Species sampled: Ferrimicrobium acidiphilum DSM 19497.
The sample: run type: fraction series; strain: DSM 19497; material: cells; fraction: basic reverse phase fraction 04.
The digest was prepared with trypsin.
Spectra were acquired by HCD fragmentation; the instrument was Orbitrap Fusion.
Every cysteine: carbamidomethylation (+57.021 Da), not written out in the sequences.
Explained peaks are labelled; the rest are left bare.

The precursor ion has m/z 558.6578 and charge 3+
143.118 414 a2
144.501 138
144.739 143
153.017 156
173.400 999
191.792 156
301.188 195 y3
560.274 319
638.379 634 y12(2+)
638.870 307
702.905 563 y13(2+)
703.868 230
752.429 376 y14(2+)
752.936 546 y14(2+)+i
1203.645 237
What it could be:
* GIVELLNLHGVDLPGK - 90%
Formula: C76H128N20O22 | Theoretical neutral mass: 1672.9512 Da | Share of listed intensity explained: 50% | Cleavages seen: 4 of 15 | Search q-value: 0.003 | Observed mass: 1672.952 Da